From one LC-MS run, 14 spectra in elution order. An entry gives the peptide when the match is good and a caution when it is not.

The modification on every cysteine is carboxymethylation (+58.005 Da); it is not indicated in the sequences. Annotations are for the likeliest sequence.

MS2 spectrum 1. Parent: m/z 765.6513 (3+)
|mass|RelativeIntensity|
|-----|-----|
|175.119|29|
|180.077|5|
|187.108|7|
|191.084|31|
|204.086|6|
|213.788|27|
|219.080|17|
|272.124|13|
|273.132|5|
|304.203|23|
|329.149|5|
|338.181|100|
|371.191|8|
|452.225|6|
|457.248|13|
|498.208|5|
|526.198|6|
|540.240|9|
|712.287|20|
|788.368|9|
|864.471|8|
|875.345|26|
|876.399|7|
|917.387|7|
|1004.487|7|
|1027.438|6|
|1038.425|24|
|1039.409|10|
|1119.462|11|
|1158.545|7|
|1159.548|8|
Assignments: y1 +R 175.119; y2 +Y 338.181; y4 +SD 540.240; y6 +GD 712.287; y7 +Y 875.345; y8 +Y 1038.425; b2 +SM 219.080; b11 1119.462; a2 191.084
Peptide call: SMESN(+0.98)GRPASTHYYGDSDYR via the M+1 peak [90%]
Modified residues: deamidation on N5; Molecular formula: C95H136N28O37S; Monoisotopic mass: 2292.9342 Da; Backbone bonds with an ion: 8 of 19; Source protein: Bassoon presynaptic cytomatrix protein (BSN, F6T4B8); Protein positions: 3313-3332; Neutral mass: 2293.932 Da (M+1 peak); Residues the ladder does not order: S1-M2, E3-T11, G15-D16, S17-D18

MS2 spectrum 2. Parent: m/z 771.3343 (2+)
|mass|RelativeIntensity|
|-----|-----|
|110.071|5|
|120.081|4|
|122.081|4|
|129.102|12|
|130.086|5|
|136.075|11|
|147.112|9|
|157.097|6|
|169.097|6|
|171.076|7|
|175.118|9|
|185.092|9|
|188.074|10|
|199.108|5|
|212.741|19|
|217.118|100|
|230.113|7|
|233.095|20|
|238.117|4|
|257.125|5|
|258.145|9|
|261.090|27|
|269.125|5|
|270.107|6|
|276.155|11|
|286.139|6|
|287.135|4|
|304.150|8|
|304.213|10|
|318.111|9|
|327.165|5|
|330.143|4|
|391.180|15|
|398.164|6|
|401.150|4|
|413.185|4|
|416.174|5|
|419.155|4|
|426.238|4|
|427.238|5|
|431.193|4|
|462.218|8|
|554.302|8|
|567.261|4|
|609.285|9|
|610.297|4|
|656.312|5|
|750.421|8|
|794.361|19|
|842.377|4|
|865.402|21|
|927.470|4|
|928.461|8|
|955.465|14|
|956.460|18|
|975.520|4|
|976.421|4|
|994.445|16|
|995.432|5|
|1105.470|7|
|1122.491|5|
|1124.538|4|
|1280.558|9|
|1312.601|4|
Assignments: y1 +K 147.112; y2 +E 276.155; y3 +D 391.180; y4 +A 462.218; y5 +F 609.285; y7 +GQ 794.361; y8 +A 865.402; y9 +E 994.445; y10 +Q 1122.491; y12 +GT 1280.558; b2 +ME 261.090; b3 +G 318.111; b4 +T 419.155; y1-H2O 129.102; y1-NH3 130.086; y2-H2O 258.145; y10-NH3 1105.470; b4-H2O 401.150; a2 233.095; AGQ internal 257.125; GTQ-H2O internal 269.125; GTQ internal 287.135; EGTQ internal 416.174; immonium F 120.081
Peptide call: MEGTQEAGQFADEK via the M+1 peak [99%]
Modified residues: none; Molecular formula: C63H97N17O26S; Monoisotopic mass: 1539.6511 Da; Backbone bonds with an ion: 11 of 13; Source protein: A-kinase anchor protein 12 isoform 1 (AKAP12, U3EIP3); Protein positions: 1250-1263; Neutral mass: 1540.654 Da (M+1 peak); Residues the ladder does not order: M1-E2, G8-Q9

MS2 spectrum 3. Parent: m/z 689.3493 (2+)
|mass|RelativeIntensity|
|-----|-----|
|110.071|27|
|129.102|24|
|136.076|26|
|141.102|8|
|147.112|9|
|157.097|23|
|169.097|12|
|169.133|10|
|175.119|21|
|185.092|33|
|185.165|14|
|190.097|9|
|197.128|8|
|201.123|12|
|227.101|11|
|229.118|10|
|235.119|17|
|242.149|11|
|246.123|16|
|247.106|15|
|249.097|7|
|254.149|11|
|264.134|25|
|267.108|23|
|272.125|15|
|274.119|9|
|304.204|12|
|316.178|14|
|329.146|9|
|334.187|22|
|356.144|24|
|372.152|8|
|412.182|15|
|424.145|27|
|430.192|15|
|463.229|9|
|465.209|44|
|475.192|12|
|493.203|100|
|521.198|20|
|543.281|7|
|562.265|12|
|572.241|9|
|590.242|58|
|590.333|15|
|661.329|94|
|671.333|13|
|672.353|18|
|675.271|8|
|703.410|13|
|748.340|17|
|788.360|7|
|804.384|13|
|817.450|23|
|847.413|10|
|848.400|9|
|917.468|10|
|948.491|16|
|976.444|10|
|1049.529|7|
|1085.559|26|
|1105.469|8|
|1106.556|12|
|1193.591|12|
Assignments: y1 +R 175.119; y8 804.384; y9 +L 917.468; y11 +PA 1085.559; y11²⁺ 543.281; b2-H2O 274.119; b3-NH3 372.152; a2 264.134; immonium Y 136.076
Peptide call: QYPALDAEVASGR via the M+1 peak [70%]
Neutral mass: 1376.684 Da (M+1 peak)

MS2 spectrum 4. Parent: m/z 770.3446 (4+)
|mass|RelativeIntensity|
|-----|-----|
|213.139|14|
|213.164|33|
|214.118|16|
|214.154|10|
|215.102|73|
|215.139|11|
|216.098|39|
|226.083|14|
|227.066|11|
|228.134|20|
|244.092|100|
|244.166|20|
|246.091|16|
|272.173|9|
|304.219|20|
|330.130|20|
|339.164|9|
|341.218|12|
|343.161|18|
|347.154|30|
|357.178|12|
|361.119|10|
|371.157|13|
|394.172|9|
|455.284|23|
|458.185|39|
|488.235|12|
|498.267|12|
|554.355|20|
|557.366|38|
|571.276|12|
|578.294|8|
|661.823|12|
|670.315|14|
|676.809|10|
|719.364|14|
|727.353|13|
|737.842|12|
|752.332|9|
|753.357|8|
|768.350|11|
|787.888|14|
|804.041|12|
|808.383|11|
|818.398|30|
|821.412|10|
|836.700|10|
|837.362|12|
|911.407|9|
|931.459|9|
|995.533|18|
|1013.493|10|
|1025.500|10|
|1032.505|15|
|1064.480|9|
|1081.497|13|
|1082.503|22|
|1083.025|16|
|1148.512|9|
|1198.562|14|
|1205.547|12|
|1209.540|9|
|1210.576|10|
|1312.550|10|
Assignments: y7 818.398; y13²⁺ 768.350; y22³⁺ 836.700; b2 +DV 215.102; b3 +D 330.130; b4 +Q 458.185; b5 +I 571.276; y13-H3PO4²⁺ 719.364; y14-H3PO4²⁺ 787.888; y17-H3PO4²⁺ 931.459; y19-H3PO4²⁺ 1025.500; y20-H3PO4²⁺ 1083.025; VDQ internal 343.161; DQI internal 357.178; NMD internal 361.119
Peptide call: DVDQINMDSTSSLHGSS(+79.97)LHRPSTEQTR [45%]; or DVDQINMDSTSSLHGS(+79.97)SLHRPSTEQTR [40%]
Same sequence; the site is what is uncertain.
Source protein: Family with sequence similarity 131 member B (FAM131B, A0A8I4A3N8); Protein positions: 23-49; Neutral mass: 3077.349 Da

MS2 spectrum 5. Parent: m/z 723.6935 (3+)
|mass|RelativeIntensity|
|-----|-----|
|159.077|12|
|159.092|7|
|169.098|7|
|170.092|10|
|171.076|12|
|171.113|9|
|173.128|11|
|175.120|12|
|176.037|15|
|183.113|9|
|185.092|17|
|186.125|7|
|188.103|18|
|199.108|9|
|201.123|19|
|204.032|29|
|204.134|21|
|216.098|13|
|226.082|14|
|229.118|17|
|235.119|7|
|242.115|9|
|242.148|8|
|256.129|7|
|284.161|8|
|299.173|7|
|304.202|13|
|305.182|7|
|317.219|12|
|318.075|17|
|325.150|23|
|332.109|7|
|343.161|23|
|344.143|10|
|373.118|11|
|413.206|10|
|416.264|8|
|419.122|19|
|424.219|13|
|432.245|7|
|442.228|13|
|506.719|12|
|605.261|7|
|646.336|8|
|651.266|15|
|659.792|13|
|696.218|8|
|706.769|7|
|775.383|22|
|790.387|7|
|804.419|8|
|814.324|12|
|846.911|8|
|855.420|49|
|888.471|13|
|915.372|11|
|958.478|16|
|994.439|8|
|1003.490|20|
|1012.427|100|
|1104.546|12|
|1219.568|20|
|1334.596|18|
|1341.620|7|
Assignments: y2 +GK 204.134; y3 +T 305.182; y8 855.420; y13 1341.620; b2 +SA 159.077; y2-H2O 186.125; y4-NH3²⁺ 201.123; y17-NH3²⁺ 846.911; b3-H2O 242.115; b4-H2O 343.161; b5-H2O 442.228
Peptide call: SATTVPTGLGATEQTQEGLTGK + a sodium ion in place of a proton (+21.982 Da) (site open) [40%]
Neutral mass: 2168.059 Da

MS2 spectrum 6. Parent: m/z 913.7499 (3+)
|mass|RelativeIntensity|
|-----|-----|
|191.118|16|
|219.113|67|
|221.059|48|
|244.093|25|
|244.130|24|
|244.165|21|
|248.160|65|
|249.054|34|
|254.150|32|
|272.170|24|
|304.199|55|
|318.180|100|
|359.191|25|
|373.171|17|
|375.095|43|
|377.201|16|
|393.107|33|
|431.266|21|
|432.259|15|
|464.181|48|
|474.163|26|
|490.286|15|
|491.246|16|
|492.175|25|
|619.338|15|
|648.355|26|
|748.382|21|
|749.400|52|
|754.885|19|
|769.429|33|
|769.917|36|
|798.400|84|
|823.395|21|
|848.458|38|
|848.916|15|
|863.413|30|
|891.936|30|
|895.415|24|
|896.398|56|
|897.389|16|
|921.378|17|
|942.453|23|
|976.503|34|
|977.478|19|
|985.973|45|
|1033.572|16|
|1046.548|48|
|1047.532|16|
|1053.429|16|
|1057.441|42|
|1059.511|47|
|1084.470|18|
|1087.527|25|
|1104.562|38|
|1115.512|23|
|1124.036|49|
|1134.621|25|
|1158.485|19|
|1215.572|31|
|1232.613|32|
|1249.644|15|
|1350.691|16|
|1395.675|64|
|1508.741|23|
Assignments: y2 +TK 248.160; y3 +E 377.201; y4 +L 490.286; y6 +GT 648.355; y7 +T 749.400; y8 +V 848.458; y10 +GK 1033.572; y11 +T 1134.621; y12 +D 1249.644; y13 +T 1350.691; y18²⁺ 891.936; y19²⁺ +T 942.453; y20²⁺ +S 985.973; y21²⁺ +F 1059.511; y22²⁺ +E 1124.036; b2 +SC 249.054; b4 +SG 393.107; b5 +V 492.175; y3-H2O 359.191; y12-NH3 1232.613; y22-NH3²⁺ 1115.512; b4-H2O 375.095; b5-H2O 474.163; a2 221.059; a5 464.181; SGV internal 244.130; SGVE internal 373.171
Peptide call: SCSGVEFSTSGSSNTDTGKVTGTLETK via the M+1 peak [99%]
Modified residues: only the fixed ones; Molecular formula: C110H180N30O49S; Monoisotopic mass: 2737.2236 Da; Backbone bonds with an ion: 17 of 26; Source protein: Non-selective voltage-gated ion channel VDAC2 (VDAC2, U3BRF6); Protein positions: 46-72; Neutral mass: 2738.228 Da (M+1 peak); Residues the ladder does not order: S1-C2, S3-G4, S10-N14, G18-K19, G22-T23, T26-K27

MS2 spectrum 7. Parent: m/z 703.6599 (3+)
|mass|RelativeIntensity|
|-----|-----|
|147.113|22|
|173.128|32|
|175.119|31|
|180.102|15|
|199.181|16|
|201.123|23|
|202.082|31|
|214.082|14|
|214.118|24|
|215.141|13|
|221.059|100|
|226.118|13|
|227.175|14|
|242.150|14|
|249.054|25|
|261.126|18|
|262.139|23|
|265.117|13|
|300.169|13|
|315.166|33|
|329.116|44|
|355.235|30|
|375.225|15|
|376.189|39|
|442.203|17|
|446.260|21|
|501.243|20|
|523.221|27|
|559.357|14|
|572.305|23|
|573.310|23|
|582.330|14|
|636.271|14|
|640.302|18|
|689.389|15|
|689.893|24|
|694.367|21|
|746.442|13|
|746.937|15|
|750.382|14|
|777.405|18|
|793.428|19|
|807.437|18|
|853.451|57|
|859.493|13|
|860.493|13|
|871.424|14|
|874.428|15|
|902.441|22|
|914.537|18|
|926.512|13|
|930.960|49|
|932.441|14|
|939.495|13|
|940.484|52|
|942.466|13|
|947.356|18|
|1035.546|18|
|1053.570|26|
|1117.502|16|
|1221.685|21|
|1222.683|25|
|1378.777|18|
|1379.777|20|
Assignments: y1 +K 147.113; y2 +D 262.139; y3 +L 375.225; y4 +A 446.260; y9 914.537; y15²⁺ 793.428; y17²⁺ +GC 902.441; y18²⁺ +G 930.960; b2 +SC 249.054; a2 221.059; ALVA internal 355.235
Peptide call: SCGGCGTEIRN(+0.98)GQALVALDK [85%]
Modified residues: deamidation on N11; Molecular formula: C84H141N25O34S2; Monoisotopic mass: 2107.9514 Da; Backbone bonds with an ion: 8 of 19; Source protein: Actin binding LIM protein family member 2 (ABLIM2, A0A8I3WLM1); Protein positions: 173-192; Neutral mass: 2107.958 Da; Residues the ladder does not order: S1-C2, G4-C5, G6-N11, G12-V16

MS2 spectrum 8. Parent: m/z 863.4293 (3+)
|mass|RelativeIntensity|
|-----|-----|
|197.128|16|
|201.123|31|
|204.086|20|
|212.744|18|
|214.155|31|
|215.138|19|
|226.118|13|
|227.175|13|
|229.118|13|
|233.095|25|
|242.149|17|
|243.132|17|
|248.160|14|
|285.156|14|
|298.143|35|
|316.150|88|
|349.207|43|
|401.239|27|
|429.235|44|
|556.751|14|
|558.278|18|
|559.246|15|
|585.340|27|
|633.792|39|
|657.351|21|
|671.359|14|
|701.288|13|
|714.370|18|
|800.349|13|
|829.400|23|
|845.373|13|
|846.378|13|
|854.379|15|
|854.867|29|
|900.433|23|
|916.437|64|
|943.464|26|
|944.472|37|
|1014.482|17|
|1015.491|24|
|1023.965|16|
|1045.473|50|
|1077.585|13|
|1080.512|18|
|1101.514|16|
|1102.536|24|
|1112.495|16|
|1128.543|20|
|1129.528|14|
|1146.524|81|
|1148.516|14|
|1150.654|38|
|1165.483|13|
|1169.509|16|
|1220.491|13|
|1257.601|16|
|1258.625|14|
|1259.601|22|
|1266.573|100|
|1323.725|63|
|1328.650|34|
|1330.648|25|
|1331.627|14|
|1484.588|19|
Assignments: y2 +TK 248.160; y3 +T 349.207; y5 +HV 585.340; y6 +E 714.370; y7 +D 829.400; y8 +S 916.437; y9 +E 1045.473; y10 +T 1146.524; y11 +L 1259.601; y12 +A 1330.648; b2 +LS 201.123; b3 +D 316.150; b4 +L 429.235; b6 +LE 671.359; b11 1257.601; b12 +A 1328.650; y16-H2O²⁺ 900.433; y18-H2O²⁺ 1014.482; b3-H2O 298.143; a4 401.239; LT-H2O internal 197.128; LT internal 215.138; LL internal 227.175; DL internal 229.118; LE internal 243.132
Peptide call: LSDLLEVDKDEALTESDEHVTTK via the M+1 peak [98%]
Modified residues: none; Molecular formula: C109H179N27O45; Monoisotopic mass: 2586.2548 Da; Backbone bonds with an ion: 14 of 22; Source protein: Trafficking protein particle complex subunit 10 (TRAPPC10, U3EYQ7); Protein positions: 1089-1111; Neutral mass: 2587.266 Da (M+1 peak); Residues the ladder does not order: L1-S2, L5-E6, V7-E11, H19-V20, T22-K23

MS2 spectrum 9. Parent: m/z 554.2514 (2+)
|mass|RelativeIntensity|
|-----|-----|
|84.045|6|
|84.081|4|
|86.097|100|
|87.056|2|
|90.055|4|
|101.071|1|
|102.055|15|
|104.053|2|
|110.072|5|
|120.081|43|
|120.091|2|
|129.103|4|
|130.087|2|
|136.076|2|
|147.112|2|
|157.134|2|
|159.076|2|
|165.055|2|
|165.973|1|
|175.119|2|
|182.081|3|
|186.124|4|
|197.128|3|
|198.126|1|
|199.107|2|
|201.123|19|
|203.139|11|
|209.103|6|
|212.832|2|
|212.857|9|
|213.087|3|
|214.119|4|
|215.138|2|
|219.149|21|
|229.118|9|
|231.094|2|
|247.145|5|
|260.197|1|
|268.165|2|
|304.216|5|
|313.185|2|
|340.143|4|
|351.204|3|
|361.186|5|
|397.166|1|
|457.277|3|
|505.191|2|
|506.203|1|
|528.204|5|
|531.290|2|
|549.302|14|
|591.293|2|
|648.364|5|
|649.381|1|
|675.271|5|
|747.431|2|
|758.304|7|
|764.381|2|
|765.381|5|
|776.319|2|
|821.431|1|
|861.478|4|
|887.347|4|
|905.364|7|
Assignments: y1 +A 90.055; y2 +L 203.139; b2 +AH 209.103; b3 +M 340.143; b4 +G 397.166; b5 +M 528.204; b6 +F 675.271; b7 +T 776.319; b8 +E 905.364; b7-H2O 758.304; b8-H2O 887.347; immonium E-H2O 84.045; immonium L/I 86.097; immonium E 102.055; immonium M 104.053; immonium H 110.072; immonium F 120.081
Peptide call: AHMGMFTELA [99%]
Modified residues: none; Molecular formula: C48H74N12O14S2; Monoisotopic mass: 1106.4889 Da; Backbone bonds with an ion: 8 of 9; Neutral mass: 1106.488 Da; Peptide ends: one end was not made by the enzyme; Residues the ladder does not order: A1-H2

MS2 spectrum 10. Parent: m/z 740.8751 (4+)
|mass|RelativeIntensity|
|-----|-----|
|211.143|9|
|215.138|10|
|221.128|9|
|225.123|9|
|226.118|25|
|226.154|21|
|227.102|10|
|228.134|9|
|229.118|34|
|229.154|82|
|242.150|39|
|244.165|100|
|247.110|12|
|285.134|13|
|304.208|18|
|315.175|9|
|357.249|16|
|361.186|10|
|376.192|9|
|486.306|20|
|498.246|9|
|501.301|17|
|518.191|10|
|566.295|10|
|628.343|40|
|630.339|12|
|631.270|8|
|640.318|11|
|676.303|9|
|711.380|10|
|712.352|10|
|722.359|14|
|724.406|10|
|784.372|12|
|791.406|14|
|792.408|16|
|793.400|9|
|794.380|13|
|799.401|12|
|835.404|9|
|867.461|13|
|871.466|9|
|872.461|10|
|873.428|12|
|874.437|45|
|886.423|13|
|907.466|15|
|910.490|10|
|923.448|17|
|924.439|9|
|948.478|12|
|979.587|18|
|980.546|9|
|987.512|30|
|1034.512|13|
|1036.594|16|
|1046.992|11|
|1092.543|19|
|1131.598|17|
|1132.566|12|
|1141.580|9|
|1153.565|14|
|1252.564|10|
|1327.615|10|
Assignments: y2 +PK 244.165; y3 +L 357.249; y7 874.437; y8 +I 987.512; y17²⁺ 1046.992; y23⁴⁺ 712.352; b2 +LQ 242.150; b5 +FHN 640.318; b13²⁺ 784.372; b20²⁺ 1252.564; b20³⁺ 835.404; y2-H2O 226.154; b2-NH3 225.123; b6-NH3 722.359; b6-H2O²⁺ 361.186; b17-H2O²⁺ 1034.512; FHNV internal 498.246; CQEV internal 518.191
Peptide call: LQFHNVKPECLEAYNKICQEVLPK via the M+1 peak [90%]
Modified residues: only the fixed ones; Molecular formula: C132H207N33O40S2; Monoisotopic mass: 2958.4619 Da; Backbone bonds with an ion: 10 of 23; Neutral mass: 2959.471 Da (M+1 peak); Residues the ladder does not order: F3-N5, V6-K7, P8-A13, Y14-K16, C18-E20, P23-K24

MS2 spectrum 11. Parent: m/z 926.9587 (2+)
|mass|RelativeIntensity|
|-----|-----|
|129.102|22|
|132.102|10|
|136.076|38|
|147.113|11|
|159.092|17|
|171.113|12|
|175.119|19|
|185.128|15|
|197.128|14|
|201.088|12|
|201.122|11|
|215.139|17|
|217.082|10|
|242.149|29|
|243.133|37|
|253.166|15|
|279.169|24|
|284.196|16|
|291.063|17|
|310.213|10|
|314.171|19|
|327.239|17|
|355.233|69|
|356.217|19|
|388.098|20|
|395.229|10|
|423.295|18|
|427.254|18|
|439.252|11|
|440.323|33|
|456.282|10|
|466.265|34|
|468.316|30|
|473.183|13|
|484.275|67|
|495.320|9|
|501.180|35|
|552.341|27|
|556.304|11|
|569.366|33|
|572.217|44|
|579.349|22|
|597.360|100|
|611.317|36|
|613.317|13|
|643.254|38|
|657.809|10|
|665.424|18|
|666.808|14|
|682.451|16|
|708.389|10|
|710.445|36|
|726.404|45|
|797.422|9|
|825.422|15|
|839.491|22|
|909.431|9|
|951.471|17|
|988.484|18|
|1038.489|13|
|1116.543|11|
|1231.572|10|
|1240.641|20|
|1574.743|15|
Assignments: y1 +L 132.102; y2 +F 279.169; b8 825.422; b9 +Y 988.484; b10 +Q 1116.543; b11 +D 1231.572; b12²⁺ +T 666.808; b14 +LE 1574.743; b2-NH3 253.166; b12-H2O²⁺ 657.809; a8 797.422; immonium Y 136.076
Peptide call: LRPDANSAYQDTLEFL [90%]
Modified residues: none; Molecular formula: C82H125N21O28; Monoisotopic mass: 1851.9003 Da; Backbone bonds with an ion: 7 of 15; Source protein: FERM, ARHGEF and pleckstrin domain-containing protein 1 (FARP1, A0A5F4WFA7); Protein positions: 282-297; Neutral mass: 1851.903 Da; Peptide ends: one end was not made by the enzyme; Residues the ladder does not order: L1-A8, L13-E14

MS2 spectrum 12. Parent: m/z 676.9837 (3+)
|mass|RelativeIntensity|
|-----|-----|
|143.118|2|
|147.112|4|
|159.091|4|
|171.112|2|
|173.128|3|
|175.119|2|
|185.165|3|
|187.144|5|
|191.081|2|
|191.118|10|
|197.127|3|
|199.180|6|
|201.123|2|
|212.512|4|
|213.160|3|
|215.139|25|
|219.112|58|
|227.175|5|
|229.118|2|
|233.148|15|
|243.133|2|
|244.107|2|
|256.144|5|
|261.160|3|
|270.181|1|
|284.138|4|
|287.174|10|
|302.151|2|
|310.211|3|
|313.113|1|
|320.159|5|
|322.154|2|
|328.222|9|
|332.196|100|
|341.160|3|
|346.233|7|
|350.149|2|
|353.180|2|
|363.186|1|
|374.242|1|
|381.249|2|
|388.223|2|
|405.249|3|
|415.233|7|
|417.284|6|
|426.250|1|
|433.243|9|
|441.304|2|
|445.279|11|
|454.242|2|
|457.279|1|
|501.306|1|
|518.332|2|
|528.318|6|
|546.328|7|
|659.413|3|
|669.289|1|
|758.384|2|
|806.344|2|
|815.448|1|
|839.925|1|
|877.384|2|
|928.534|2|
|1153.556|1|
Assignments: y1 +K 147.112; y3²⁺ +FV 197.127; y5 +CD 669.289; y6 +H 806.344; y7 +A 877.384; b2 +PW 284.138; b3 +G 341.160; b4 +I 454.242; a2 256.144; a4 426.250; immonium W 159.091
Peptide call: PWGIVEVENQAHCDFVK [80%]
Neutral mass: 2027.929 Da

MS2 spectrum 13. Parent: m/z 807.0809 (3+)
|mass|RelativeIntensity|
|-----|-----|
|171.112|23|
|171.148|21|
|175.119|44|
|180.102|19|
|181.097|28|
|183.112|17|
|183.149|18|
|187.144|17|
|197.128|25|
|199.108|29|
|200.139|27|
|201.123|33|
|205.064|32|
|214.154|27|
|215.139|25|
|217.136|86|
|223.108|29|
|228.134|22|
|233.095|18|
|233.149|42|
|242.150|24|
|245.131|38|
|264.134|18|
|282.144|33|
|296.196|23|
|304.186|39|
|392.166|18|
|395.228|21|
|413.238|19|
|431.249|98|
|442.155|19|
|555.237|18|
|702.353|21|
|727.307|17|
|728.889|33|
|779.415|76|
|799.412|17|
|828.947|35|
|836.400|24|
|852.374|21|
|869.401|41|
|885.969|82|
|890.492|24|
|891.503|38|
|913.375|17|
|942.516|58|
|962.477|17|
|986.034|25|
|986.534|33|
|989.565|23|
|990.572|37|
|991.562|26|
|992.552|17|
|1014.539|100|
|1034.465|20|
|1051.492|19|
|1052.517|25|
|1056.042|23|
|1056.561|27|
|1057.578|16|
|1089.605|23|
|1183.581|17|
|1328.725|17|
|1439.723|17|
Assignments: y1 +R 175.119; y6 702.353; y13²⁺ 728.889; y14²⁺ +T 779.415; y15²⁺ +V 828.947; y16²⁺ +N 885.969; y17²⁺ +L 942.516; y18²⁺ +S 986.034; y19²⁺ +G 1014.539; b2 +ML 245.131; b3 +M(+15.99) 392.166; a2 217.136; y18²⁺ isotope 986.534
Peptide call: MLM(+15.99)GSLNVTPLGMLSRPVCGIR [90%]
Modified residues: oxidation on M3; Molecular formula: C102H179N29O30S4; Monoisotopic mass: 2418.2255 Da; Backbone bonds with an ion: 10 of 21; Neutral mass: 2418.221 Da; Peptide ends: one end was not made by the enzyme; Residues the ladder does not order: M1-L2, P10-R16, P17-I21

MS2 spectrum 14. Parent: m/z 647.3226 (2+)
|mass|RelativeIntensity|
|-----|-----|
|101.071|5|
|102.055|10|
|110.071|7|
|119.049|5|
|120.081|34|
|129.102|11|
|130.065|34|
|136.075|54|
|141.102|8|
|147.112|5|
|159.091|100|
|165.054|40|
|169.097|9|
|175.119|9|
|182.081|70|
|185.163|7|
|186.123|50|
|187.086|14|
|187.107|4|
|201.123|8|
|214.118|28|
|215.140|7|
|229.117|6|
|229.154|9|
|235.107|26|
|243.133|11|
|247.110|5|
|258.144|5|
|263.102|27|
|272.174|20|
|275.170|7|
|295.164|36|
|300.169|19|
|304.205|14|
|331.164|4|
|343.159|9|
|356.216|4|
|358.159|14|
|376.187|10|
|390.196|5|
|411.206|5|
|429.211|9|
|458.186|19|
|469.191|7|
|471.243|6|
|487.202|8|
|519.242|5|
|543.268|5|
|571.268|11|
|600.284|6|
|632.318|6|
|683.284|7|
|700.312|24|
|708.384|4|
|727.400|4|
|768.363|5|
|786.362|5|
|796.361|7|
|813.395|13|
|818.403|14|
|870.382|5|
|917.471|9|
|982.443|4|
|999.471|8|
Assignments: y1 +Y 182.081; y2 +L 295.164; b2 +NV 214.118; b3 +E 343.159; b4 +D 458.186; b5 +I 571.268; b6 +E 700.312; b7 +L 813.395; b8 +W 999.471; b6-NH3 683.284; b7-NH3 796.361; b8-NH3 982.443; a2 186.123; VE-CO internal 201.123; IE-CO internal 215.140; VE internal 229.117; IE internal 243.133; LW-CO internal 272.174; LW internal 300.169; IEL internal 356.216; EDI internal 358.159; ELW internal 429.211; DIEL internal 471.243; EDIE internal 487.202; immonium E 102.055; immonium Y 136.075; immonium W 159.091
Peptide call: NVEDIELWLY [99%]
Modified residues: none; Molecular formula: C61H88N12O19; Monoisotopic mass: 1292.6289 Da; Backbone bonds with an ion: 8 of 9; Neutral mass: 1292.631 Da; Peptide ends: one end was not made by the enzyme; Residues the ladder does not order: N1-V2

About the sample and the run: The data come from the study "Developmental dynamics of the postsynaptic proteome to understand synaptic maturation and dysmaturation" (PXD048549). The study's record names Callithrix jacchus and Mus musculus. The study tracks how the protein composition of the postsynaptic density changes during brain development in mice (2 to 12 weeks) and common marmosets (0 to 24 months) using label-free proteomics of purified postsynaptic density fractions. This dataset holds a single marmoset brain run, so it supports no within-dataset comparison. Sample conditions: health: normal; time: adult; extract: postsynaptic density fraction. enzyme=trypsin. The mass spectrometer used was Q Exactive HF-X, with HCD as the fragmentation method.